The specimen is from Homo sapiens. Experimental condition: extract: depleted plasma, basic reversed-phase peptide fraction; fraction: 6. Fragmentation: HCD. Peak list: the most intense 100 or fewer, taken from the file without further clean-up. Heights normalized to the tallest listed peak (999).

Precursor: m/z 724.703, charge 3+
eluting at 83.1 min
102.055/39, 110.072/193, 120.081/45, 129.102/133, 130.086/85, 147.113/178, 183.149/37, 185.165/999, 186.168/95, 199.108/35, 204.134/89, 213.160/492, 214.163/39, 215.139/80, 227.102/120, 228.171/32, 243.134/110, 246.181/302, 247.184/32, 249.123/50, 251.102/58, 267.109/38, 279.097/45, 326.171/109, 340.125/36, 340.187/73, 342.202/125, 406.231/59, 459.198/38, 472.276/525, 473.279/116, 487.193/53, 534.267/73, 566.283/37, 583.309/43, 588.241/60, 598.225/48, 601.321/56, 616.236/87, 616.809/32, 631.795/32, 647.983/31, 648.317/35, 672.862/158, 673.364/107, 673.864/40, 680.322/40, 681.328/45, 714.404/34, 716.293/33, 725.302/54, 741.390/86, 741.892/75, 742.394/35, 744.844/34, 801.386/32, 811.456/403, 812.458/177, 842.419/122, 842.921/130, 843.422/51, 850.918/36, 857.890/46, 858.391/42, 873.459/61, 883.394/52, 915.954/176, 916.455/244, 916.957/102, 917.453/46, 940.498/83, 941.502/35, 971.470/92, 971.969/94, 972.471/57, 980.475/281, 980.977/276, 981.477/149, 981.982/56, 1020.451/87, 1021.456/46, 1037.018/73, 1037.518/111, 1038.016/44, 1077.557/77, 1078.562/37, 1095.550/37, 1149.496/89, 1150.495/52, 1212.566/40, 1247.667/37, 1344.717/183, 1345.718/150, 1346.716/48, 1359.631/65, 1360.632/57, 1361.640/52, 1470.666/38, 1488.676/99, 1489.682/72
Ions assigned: y1 +K 147.113, y2 +V 246.181, y4 +PE 472.276, y5 +E 601.321, y6 +L 714.404, y7 +P 811.456, y7^2 406.231, y8 +E 940.498, y9 +H 1077.557, y11 +GI 1247.667, y12 +P 1344.717, y12^2 672.862, y13^2 +H 741.390, y15^2 +SD 842.419, y16^2 +F 915.954, y17^2 +E 980.475, y18^2 +L 1037.018, b2 +VL 213.160, b3 +E 342.202, b10 1095.550, b11^2 +H 616.809, b12^2 +E 681.328, b15^2 +PLE 850.918, y1-18 129.102, y1-17 130.086, y2-18 228.171, y5-18 583.309, y17-18^2 971.470, a2 185.165, internal EP-28 199.108, internal LE-28 215.139, internal EP 227.102, internal LE 243.134, internal HE 267.109, internal PEV 326.171, internal SDH 340.125, internal EPL 340.187, internal FSDH 487.193, internal PGIHE 534.267, internal PLEPE 566.283, imm(E) 102.055, imm(H) 110.072, imm(F) 120.081, a2+i 186.168, b2+i 214.163, y2+i 247.184, y4+i 473.279, y12^2+i 673.364, y12^2+2i 673.864, y13^2+i 741.892, y13^2+2i 742.394, y7+i 812.458, y15^2+i 842.921, y15^2+2i 843.422, y16^2+i 916.455, y16^2+2i 916.957, y16^2+3i 917.453, y8+i 941.502, y17-18^2+i 971.969, y17-18^2+2i 972.471, y17^2+i 980.977, y17^2+2i 981.477, y17^2+3i 981.982, y18^2+i 1037.518, y18^2+2i 1038.016, y9+i 1078.562, y12+i 1345.718, y12+2i 1346.716
Possible sequences:
  VLEFSDHPGIHEPLEPEVK (prob. 99%)
PTMs: none | Molecular formula: C99H150N24O31 | Theoretical neutral mass: 2171.0899 Da | Backbone bonds with an ion: 15 of 18 | Protein: Carboxypeptidase N catalytic chain (CPN1, P15169) | Protein's organism: Homo sapiens | Measured neutral mass: 2171.087 Da